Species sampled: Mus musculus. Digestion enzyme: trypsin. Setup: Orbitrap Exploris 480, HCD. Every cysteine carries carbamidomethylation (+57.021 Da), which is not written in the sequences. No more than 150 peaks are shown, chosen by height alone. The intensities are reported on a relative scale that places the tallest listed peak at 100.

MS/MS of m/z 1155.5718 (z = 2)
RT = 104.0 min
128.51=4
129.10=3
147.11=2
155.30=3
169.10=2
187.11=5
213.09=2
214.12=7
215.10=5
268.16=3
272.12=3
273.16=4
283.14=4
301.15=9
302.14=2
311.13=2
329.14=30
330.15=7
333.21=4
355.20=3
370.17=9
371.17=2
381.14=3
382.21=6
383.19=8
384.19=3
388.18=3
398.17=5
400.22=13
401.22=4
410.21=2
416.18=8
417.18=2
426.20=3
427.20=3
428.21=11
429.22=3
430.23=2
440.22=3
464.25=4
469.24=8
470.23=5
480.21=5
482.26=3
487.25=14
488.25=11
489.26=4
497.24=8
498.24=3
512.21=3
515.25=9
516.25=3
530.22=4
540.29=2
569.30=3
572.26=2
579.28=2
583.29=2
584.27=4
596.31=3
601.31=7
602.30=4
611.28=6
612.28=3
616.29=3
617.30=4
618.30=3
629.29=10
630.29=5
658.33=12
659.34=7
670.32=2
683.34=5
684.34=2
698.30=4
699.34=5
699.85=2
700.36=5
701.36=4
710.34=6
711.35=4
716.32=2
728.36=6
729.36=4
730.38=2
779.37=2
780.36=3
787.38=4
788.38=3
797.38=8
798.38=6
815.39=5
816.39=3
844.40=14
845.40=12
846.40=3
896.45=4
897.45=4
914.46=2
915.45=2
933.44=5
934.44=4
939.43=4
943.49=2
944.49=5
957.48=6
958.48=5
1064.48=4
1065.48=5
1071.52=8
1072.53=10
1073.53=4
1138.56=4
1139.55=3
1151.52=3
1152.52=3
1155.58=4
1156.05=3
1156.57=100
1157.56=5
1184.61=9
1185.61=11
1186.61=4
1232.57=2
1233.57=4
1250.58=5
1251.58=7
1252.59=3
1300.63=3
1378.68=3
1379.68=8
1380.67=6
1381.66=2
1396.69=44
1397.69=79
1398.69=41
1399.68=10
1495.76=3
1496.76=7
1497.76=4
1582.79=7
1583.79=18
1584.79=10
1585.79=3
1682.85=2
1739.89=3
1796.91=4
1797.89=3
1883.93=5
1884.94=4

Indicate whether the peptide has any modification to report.
Negative.

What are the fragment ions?
147.11 y1 +K, 333.21 y3 +SV, 464.25 y4 +M, 601.31 y5 +H, 658.33 y6 +G, 787.38 y7 +E, 844.40 y8 +G, 957.48 y9 +L, 1071.52 y10 +N, 1184.61 y11 +I, 1396.69 y13 +PD, 1495.76 y14 +V, 1582.79 y15 +S, 214.12 b3 +GGV, 329.14 b4 +D, 428.21 b5 +V, 515.25 b6 +S, 572.26 b7 +G, 629.29 b8 +G, 728.36 b9 +V, 815.39 b10 +S, 914.46 b11 +V, 129.10 y1-H2O, 1378.68 y13-H2O, 311.13 b4-H2O, 410.21 b5-H2O, 497.24 b6-H2O, 611.28 b8-H2O, 710.34 b9-H2O, 797.38 b10-H2O, 896.45 b11-H2O, 301.15 a4, 400.22 a5, 487.25 a6, 700.36 a9, 1155.58 p++, 272.12 int(GVD), 440.22 int(PDIN), 330.15 b4 13C, 401.22 a5 13C, 429.22 b5 13C, 498.24 b6-H2O 13C, 516.25 b6 13C, 612.28 b8-H2O 13C, 630.29 b8 13C, 659.34 y6 13C, 701.36 a9 13C, 711.35 b9-H2O 13C, 729.36 b9 13C, 788.38 y7 13C, 798.38 b10-H2O 13C, 816.39 b10 13C, 845.40 y8 13C, 846.40 y8 13C2, 897.45 b11-H2O 13C, 915.45 b11 13C, 958.48 y9 13C, 1072.53 y10 13C, 1073.53 y10 13C2, 1185.61 y11 13C, 1186.61 y11 13C2

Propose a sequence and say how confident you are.
* GGVDVSGGVSVPDINLGEGHMSVK (confident, 99%)

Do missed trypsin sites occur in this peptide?
Count: 0.

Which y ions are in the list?
y1, y3, y4, y5, y6, y7, y8, y9, y10, y11, y13, y14 and y15.